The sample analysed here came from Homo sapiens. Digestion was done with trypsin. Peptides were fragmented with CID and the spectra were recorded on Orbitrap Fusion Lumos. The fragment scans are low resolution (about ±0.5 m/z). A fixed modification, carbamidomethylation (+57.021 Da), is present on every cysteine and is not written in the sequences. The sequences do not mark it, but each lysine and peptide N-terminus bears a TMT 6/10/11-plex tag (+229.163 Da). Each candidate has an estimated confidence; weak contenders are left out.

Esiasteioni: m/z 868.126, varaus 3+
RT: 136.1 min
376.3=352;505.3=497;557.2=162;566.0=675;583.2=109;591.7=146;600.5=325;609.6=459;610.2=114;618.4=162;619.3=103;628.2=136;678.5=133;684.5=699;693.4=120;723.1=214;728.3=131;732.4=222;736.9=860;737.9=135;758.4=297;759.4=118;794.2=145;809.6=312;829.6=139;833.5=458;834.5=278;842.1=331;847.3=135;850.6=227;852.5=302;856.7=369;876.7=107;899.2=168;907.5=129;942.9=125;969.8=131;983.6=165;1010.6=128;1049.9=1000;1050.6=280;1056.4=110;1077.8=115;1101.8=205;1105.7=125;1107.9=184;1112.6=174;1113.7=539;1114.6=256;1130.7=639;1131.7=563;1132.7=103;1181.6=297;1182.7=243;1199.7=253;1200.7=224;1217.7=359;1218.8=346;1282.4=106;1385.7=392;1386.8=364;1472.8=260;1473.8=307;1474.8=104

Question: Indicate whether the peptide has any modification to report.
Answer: Negative.

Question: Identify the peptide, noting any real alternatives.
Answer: ILGDPEEESWSPSLTNLEK [near certain, 99%]

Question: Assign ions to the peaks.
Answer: 376.3 y1; 505.3 y2; 618.4 y3; 732.4 y4; 833.5 y5; 1130.7 y8; 566.0 y8(2+); 1217.7 y9; 609.6 y9(2+); 983.6 b7; 1112.6 b8; 600.5 b9(2+); 1385.7 b10; 736.9 b11(2+); 1049.9 b17(2+); 1181.6 b9-18; 684.5 b10-18(2+); 693.4 b10(2+) or y10-18(2+); 1199.7 b9 or y9-18; 1472.8 b11 or y11-18; 834.5 y5 iso1; 1131.7 y8 iso1; 1182.7 b9-18 iso1; 1218.8 y9 iso1; 1386.8 b10 iso1

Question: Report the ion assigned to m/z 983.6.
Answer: m/z 983.6: b7, the first 7 residues (ILGDPEE), charge 1+.

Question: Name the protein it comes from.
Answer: Chromobox protein homolog 8 (CBX8, Q9HC52), residues 342 to 360.

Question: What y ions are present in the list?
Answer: y1, y2, y3, y4, y5, y8 and y9.